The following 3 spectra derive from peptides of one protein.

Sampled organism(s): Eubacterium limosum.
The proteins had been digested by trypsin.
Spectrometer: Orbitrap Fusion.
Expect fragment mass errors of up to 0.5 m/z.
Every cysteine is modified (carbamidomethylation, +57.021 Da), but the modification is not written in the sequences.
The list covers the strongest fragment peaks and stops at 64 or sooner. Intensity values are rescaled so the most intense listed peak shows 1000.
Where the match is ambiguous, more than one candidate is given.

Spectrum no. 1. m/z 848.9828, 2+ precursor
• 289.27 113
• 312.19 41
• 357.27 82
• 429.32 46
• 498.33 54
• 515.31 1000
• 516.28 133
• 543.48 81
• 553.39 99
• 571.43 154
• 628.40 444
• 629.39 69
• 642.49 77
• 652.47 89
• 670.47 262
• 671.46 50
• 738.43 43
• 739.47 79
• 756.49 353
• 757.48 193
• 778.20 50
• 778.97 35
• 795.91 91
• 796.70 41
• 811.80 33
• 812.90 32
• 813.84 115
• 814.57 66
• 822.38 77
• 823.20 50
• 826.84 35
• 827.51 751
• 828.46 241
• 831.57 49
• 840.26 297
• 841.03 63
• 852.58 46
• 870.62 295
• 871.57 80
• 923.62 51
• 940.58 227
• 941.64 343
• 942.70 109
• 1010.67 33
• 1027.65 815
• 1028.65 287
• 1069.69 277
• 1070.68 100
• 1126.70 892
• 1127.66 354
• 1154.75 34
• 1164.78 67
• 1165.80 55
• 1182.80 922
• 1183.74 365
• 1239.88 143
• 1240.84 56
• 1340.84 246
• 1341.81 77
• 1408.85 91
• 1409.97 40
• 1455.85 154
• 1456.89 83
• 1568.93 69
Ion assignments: {"289.27": "y2 +NR", "515.31": "y4 +PE", "628.40": "y5 +L", "756.49": "y6 +Q", "827.51": "y7 +A", "940.58": "y8 +L", "1027.65": "y9 +S", "1126.70": "y10 +V", "1239.88": "y11 +I", "1340.84": "y12 +T", "1455.85": "y13 +D", "1568.93": "y14 +I", "357.27": "b3 +KID", "571.43": "b5 +TI", "670.47": "b6 +V", "870.62": "b8 +SL", "941.64": "b9 +A", "1069.69": "b10 +Q", "1182.80": "b11 +L", "1408.85": "b13 +PE", "498.33": "y4-NH3", "738.43": "y6-H2O", "1010.67": "y9-NH3", "553.39": "b5-H2O", "652.47": "b6-H2O", "852.58": "b8-H2O", "1164.78": "b11-H2O", "543.48": "a5", "642.49": "a6", "1154.75": "a11", "840.26": "parent-H2O^2", "516.28": "y4 13C", "629.39": "y5 13C", "671.46": "b6 13C", "828.46": "y7 13C", "871.57": "b8 13C", "942.70": "b9 13C", "1028.65": "y9 13C", "1070.68": "b10 13C", "1127.66": "y10 13C", "1183.74": "b11 13C", "1240.84": "y11 13C", "1341.81": "y12 13C", "1409.97": "b13 13C", "1456.89": "y13 13C"}
Call: KIDTIVSLAQLPENR, secure

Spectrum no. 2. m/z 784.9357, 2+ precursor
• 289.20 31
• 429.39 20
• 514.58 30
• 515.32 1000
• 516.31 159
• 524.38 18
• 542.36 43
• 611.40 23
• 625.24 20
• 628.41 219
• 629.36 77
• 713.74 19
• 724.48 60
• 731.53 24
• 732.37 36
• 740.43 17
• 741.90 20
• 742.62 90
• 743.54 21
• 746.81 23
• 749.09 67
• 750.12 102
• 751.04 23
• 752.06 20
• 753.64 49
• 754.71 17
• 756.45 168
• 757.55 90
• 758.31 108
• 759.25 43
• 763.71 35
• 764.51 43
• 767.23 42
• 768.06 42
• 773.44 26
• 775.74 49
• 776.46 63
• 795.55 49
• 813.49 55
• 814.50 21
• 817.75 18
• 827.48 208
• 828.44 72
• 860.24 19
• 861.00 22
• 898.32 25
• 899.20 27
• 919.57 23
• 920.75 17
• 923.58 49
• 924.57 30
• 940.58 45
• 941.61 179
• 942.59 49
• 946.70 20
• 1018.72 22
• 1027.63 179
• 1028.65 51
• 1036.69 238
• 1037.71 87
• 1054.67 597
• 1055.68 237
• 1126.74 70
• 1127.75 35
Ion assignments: {"289.20": "y2 +NR", "515.32": "y4 +PE", "628.41": "y5 +L", "756.45": "y6 +Q", "827.48": "y7 +A", "940.58": "y8 +L", "1027.63": "y9 +S", "1126.74": "y10 +V", "542.36": "b5", "629.36": "b6 +S", "742.62": "b7 +L", "813.49": "b8 +A", "941.61": "b9 +Q", "1054.67": "b10 +L", "524.38": "b5-H2O", "724.48": "b7-H2O", "795.55": "b8-H2O", "1036.69": "b10-H2O", "516.31": "y4 13C", "743.54": "b7 13C", "757.55": "y6 13C", "814.50": "b8 13C", "828.44": "y7 13C", "942.59": "b9 13C", "1028.65": "y9 13C", "1037.71": "b10-H2O 13C", "1055.68": "b10 13C", "1127.75": "y10 13C"}
Call: IDTIVSLAQLPENR, secure

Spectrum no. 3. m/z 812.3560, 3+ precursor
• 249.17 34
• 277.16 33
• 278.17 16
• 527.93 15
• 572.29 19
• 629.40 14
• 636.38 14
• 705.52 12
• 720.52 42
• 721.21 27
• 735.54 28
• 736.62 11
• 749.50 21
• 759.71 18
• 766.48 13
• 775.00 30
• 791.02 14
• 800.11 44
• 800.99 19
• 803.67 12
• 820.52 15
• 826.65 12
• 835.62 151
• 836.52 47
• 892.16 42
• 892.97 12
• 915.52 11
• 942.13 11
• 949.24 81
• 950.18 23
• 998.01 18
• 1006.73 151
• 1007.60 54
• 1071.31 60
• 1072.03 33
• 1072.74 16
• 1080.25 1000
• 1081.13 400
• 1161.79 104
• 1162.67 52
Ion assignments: {"735.54": "y11^2", "800.11": "y12^2 +E", "835.62": "y13^2 +A", "892.16": "y14^2 +L", "949.24": "y15^2 +N", "1006.73": "y16^2 +D", "1080.25": "y17^2 +F", "720.52": "y17^3", "1161.79": "y18^2 +Y", "775.00": "y18^3", "277.16": "b2 +IY", "249.17": "a2"}
Call: IYFDNLAENWDNLCHHDMK, secure

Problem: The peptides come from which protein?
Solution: SAM-dependent methyltransferase (B2M23_02640, A0AAC9QRE1).

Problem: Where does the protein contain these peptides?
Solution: IYFDNLAENWDNLCHHDMK (8-26), KIDTIVSLAQLPENR (27-41), IDTIVSLAQLPENR (28-41).

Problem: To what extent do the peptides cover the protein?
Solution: They cover 18% of the protein, 34 of its 194 residues.